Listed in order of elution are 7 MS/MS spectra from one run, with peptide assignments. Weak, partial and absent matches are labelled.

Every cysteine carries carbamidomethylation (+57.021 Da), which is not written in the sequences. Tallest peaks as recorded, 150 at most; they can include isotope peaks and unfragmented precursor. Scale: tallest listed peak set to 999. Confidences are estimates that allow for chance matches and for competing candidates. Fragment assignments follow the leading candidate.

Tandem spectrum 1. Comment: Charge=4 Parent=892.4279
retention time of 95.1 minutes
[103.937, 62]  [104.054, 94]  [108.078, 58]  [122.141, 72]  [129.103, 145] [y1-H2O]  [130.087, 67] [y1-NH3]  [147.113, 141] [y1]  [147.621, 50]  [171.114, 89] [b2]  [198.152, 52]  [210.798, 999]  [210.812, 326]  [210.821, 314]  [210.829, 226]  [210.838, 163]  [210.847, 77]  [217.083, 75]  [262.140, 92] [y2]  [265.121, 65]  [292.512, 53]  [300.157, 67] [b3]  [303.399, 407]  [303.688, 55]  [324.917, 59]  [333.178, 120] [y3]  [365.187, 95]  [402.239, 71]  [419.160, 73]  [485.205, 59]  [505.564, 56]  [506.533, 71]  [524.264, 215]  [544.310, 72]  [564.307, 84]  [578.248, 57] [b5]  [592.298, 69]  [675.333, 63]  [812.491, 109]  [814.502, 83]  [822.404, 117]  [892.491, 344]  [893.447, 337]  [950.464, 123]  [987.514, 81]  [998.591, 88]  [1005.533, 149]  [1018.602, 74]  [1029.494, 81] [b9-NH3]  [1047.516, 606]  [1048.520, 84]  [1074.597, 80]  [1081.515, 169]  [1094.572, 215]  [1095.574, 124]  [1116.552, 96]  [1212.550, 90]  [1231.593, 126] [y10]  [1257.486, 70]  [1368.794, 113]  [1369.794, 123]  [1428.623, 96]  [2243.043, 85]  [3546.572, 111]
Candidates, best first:
1. IGEYDKDKPAENKDDETCLIHQEYLLDADK as its M+1 isotope	0.60

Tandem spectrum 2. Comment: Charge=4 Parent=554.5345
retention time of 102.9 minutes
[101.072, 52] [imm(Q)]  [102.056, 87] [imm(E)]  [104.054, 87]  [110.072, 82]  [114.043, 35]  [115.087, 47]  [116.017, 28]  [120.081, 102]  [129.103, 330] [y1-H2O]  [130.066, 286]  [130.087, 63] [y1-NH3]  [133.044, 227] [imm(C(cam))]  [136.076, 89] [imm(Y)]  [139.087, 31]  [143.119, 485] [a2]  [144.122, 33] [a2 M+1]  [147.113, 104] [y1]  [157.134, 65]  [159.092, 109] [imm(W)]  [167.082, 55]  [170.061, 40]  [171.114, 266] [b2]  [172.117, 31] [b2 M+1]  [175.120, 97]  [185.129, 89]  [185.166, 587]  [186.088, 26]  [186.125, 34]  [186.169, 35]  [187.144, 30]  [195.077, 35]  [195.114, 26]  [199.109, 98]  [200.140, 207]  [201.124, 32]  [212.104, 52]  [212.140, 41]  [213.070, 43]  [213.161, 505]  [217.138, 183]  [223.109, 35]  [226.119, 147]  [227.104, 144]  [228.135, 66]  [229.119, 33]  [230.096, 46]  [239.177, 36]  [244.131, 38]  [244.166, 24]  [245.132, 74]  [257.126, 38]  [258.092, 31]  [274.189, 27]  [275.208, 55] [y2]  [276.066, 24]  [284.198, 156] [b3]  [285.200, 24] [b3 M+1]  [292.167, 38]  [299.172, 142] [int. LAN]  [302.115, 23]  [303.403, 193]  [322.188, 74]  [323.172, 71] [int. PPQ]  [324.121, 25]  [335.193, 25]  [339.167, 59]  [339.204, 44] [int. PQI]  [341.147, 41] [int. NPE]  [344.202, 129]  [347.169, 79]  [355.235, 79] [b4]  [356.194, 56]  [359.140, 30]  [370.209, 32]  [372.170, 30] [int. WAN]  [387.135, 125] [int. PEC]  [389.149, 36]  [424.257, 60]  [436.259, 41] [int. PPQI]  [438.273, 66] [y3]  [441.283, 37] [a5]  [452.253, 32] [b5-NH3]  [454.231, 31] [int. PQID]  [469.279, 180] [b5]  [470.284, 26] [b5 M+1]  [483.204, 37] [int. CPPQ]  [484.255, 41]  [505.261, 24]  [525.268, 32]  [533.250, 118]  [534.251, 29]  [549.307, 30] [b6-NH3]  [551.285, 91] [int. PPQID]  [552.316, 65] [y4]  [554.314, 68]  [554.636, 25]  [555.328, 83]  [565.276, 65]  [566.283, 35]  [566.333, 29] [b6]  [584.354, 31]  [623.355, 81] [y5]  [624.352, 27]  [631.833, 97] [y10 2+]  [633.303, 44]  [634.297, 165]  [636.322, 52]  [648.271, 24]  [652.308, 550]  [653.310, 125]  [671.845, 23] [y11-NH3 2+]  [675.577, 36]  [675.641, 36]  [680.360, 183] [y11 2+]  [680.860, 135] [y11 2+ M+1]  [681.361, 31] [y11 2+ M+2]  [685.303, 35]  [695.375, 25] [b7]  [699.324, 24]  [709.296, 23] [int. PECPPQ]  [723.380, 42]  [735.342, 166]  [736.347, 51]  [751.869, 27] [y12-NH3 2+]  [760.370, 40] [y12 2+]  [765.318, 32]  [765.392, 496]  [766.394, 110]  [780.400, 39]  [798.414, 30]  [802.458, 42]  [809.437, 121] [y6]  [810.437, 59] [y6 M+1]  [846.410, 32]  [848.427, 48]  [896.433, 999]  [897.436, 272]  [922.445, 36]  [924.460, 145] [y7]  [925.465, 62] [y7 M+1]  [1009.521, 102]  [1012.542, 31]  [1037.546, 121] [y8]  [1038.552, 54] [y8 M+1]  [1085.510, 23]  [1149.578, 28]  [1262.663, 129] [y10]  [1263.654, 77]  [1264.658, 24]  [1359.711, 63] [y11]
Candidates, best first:
1. AVLANPECPPQIDWANYKK as its M+1 isotope	0.99
Modified residues: only the fixed ones
Chemical formula: C100H152N26O29S
Matched intensity: 35%
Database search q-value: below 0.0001
Order not shown by the fragments: A1-V2, P10-Q11

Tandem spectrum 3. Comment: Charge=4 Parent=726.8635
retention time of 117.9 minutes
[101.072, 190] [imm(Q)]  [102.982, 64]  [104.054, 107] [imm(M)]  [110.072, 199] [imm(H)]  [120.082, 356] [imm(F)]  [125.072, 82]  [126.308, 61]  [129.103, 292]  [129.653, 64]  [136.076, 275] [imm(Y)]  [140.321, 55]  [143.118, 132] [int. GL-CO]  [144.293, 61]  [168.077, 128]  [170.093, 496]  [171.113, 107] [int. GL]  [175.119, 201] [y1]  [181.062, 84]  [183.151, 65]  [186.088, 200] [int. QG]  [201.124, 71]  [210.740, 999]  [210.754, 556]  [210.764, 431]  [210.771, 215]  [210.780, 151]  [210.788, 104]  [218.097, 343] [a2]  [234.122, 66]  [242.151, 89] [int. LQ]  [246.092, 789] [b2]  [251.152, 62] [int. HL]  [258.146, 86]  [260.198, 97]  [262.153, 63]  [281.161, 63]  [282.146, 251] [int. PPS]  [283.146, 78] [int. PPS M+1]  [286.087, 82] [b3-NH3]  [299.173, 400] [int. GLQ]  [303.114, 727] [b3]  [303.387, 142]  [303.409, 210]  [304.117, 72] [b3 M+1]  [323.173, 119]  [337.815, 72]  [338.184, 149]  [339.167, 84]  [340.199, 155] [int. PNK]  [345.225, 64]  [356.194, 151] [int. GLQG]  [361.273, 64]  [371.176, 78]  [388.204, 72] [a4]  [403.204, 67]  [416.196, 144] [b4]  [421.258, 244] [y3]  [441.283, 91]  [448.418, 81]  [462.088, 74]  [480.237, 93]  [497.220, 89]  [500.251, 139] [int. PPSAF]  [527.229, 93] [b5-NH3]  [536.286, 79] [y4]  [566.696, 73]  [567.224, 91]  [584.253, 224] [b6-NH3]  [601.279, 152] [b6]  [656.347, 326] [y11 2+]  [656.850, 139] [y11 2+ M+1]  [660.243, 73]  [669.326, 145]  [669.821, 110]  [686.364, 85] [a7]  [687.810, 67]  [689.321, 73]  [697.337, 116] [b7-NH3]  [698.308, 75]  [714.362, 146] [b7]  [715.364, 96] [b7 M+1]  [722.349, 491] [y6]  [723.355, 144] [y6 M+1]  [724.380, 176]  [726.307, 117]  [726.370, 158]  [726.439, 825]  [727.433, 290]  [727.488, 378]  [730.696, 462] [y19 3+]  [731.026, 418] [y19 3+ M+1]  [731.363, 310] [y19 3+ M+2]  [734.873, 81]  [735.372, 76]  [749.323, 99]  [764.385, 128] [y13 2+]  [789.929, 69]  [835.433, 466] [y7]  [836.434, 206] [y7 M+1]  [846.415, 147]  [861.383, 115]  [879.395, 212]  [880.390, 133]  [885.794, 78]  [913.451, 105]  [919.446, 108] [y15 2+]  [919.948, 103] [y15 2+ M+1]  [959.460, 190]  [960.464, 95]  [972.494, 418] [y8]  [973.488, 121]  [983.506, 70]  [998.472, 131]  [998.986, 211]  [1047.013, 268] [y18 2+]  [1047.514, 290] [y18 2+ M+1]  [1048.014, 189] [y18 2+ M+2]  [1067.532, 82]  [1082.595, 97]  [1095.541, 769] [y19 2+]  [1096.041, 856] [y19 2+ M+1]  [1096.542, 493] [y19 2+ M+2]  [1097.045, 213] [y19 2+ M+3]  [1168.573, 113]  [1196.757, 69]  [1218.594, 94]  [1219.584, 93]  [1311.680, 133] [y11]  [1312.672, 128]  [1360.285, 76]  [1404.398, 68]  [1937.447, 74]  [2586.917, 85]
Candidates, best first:
1. NMGLQGIPPSAFYSEPNKHLGEDFVR as its M+1 isotope	0.99
Modified residues: none
Chemical formula: C130H195N35O39S
Matched intensity: 54%
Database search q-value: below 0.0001
Order not shown by the fragments: N1-M2, Q5-G6, P9-A11, F12-Y13, S14-E15, P16-K18, G21-E22, F24-V25

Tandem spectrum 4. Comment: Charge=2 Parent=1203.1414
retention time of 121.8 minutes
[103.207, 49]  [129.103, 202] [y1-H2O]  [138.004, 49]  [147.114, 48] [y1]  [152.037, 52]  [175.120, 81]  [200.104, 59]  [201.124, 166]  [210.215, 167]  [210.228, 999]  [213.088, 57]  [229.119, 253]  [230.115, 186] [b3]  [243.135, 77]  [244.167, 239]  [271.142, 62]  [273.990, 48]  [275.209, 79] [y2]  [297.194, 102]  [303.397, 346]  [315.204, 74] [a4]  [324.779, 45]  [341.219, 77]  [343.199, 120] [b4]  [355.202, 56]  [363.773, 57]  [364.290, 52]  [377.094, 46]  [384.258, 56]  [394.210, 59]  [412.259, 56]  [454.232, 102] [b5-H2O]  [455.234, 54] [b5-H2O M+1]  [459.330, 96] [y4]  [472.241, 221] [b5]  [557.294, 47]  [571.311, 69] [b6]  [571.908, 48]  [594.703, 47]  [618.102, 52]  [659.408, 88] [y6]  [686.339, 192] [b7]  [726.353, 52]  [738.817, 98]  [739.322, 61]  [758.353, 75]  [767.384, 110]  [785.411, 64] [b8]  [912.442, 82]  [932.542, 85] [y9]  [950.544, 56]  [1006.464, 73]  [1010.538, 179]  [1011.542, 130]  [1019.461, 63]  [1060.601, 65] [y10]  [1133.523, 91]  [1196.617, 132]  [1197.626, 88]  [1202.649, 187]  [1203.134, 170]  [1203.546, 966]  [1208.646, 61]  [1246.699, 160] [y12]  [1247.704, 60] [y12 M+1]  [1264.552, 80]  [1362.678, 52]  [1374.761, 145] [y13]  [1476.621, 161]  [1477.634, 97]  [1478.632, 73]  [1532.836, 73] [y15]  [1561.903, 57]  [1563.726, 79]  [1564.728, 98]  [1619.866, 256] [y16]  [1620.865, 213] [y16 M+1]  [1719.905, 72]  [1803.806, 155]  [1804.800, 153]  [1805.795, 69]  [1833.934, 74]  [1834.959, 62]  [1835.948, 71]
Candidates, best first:
1. SAALEVDVSSAQSVQSSVAEALKK as its M+1 isotope	0.99
Modified residues: none
Chemical formula: C101H174N28O39
Matched intensity: 26%
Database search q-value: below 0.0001
Order not shown by the fragments: S1-A3, S10-A11, S13-V14, S16-V18, A19-E20, A21-L22

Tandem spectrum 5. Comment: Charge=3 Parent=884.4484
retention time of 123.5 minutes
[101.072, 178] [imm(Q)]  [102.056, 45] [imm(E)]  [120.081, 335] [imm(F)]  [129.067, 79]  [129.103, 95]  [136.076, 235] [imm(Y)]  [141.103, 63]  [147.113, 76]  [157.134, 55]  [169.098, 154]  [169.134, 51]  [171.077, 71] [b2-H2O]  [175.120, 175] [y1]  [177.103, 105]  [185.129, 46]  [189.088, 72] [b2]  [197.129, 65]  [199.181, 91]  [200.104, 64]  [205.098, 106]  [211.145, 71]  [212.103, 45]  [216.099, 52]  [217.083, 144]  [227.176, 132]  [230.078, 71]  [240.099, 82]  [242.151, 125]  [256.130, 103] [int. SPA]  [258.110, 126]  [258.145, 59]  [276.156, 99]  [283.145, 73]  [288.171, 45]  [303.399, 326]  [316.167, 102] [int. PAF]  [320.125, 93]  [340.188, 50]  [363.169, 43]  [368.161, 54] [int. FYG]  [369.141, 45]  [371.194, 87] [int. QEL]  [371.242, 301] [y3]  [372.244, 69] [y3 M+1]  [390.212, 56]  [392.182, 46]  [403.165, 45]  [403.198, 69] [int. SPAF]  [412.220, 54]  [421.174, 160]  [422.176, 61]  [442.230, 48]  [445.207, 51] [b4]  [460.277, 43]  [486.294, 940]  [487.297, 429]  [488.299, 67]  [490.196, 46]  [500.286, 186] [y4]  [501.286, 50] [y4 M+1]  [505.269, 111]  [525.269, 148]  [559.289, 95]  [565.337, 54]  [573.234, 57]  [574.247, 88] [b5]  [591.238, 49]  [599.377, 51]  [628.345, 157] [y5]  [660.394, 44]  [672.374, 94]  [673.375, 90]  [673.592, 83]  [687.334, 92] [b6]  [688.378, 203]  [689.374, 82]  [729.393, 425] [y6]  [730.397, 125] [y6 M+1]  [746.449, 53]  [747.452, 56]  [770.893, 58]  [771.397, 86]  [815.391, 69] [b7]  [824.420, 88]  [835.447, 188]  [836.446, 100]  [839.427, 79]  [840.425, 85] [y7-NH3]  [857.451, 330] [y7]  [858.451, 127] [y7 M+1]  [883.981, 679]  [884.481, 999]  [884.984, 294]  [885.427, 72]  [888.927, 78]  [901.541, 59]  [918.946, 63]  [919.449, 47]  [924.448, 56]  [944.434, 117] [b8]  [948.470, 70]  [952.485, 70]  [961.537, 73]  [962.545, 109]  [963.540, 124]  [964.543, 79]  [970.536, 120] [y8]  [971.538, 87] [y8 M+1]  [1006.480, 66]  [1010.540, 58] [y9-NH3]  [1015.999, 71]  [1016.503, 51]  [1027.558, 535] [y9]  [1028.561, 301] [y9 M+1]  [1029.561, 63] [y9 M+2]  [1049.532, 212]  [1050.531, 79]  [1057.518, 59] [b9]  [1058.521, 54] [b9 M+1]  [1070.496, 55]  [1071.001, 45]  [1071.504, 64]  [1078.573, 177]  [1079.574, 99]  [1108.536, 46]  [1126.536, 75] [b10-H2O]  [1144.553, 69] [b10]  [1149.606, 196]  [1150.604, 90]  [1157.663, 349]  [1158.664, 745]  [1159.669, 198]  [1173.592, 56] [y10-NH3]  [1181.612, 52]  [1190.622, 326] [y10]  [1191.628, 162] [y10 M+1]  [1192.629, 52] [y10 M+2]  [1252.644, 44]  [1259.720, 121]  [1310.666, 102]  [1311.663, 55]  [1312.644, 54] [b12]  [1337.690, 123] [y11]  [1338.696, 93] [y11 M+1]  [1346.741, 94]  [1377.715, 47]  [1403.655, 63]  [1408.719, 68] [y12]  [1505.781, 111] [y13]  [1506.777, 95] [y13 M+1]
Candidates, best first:
1. TSQQELQELSPAFYGLQTQEPVR as its M+2 isotope	0.99
Modified residues: none
Chemical formula: C116H181N31O40
Matched intensity: 34%
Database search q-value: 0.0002
Order not shown by the fragments: T1-S2, P21-V22

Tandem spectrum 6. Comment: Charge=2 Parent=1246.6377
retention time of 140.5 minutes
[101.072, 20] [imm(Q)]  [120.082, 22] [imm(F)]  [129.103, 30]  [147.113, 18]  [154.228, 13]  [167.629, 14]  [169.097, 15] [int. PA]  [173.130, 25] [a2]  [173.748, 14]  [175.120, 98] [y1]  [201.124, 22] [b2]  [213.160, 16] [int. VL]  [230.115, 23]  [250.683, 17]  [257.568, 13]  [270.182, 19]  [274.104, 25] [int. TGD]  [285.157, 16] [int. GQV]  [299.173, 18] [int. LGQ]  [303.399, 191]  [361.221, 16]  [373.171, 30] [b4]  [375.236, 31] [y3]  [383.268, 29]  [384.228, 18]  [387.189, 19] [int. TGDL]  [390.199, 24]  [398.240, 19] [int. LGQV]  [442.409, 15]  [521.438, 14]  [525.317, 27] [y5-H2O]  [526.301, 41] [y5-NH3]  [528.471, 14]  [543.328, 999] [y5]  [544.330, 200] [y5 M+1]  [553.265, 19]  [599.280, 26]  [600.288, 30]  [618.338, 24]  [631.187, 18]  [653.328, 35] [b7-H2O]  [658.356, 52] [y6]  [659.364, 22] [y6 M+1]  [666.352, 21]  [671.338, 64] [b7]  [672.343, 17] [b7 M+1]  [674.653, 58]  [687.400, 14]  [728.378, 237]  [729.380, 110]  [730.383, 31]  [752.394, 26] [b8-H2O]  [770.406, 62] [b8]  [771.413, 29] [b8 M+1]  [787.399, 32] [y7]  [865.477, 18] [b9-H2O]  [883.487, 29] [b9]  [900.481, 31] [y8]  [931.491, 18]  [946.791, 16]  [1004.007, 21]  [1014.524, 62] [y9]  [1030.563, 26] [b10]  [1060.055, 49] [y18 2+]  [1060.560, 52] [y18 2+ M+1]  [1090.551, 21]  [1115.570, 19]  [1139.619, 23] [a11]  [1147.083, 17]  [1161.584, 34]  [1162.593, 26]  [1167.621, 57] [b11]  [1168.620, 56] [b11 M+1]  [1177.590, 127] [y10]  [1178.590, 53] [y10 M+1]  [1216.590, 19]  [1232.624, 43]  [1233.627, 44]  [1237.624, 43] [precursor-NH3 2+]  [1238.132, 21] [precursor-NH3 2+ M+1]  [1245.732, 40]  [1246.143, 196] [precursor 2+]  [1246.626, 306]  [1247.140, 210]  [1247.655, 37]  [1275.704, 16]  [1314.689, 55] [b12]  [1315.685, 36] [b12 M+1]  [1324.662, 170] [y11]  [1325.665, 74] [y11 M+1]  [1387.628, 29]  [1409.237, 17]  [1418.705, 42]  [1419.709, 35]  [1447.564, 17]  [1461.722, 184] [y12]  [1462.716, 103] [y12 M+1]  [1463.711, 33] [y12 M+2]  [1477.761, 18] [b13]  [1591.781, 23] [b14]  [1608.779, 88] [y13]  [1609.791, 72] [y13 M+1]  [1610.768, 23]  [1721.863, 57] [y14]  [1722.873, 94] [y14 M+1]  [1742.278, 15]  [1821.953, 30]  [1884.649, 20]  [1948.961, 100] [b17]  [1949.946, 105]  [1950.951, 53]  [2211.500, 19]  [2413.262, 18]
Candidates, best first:
1. VTGDLGQVLFHFYNLEDPASIR as its M+1 isotope	0.99
Modified residues: none
Chemical formula: C114H171N29O34
Matched intensity: 62%
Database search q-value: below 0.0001
Order not shown by the fragments: V1-T2, G3-D4, L5-Q7, P18-A19, S20-I21

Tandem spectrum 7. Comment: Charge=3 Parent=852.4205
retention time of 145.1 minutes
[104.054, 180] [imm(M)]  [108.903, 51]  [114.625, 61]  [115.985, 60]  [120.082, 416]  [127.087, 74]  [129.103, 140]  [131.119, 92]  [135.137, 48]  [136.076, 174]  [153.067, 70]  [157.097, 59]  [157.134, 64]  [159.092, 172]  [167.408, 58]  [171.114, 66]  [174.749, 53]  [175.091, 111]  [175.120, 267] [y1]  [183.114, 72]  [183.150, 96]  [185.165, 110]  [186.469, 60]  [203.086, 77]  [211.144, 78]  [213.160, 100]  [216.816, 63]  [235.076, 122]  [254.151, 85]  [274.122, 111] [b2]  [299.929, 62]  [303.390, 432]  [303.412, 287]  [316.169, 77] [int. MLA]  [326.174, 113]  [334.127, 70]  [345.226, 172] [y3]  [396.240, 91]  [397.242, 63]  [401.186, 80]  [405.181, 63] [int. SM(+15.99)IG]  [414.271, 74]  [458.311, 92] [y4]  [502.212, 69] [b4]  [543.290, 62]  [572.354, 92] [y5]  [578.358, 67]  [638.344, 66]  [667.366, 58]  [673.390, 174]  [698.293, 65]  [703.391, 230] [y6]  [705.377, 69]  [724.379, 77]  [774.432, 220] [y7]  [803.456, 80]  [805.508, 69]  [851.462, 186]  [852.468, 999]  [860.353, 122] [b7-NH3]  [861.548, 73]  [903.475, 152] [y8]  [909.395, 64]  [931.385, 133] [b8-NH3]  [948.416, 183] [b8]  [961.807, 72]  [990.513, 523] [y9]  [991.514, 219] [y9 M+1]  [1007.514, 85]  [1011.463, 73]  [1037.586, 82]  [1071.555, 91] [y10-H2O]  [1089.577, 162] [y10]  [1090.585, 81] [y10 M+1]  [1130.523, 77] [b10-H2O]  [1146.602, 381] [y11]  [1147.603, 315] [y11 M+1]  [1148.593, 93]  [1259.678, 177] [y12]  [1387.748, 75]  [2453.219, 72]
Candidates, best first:
1. LCNNMMLAISM(+15.99)IGVSEAMNLAVR as its M+1 isotope	0.99
Modified residues: oxidation on M11
Chemical formula: C105H184N30O33S5
Matched intensity: 39%
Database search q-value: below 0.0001
Order not shown by the fragments: L1-C2, M5-A8, I9-M11, A21-V22

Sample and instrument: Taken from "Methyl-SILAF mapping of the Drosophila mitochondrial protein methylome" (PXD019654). The sample is from Drosophila melanogaster. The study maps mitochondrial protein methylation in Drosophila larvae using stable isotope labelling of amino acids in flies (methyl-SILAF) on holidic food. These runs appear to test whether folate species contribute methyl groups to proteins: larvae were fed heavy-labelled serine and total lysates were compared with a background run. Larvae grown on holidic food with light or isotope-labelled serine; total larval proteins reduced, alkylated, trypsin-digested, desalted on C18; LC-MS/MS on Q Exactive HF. Protein digestion was performed with trypsin. MS2 fragmentation method: HCD.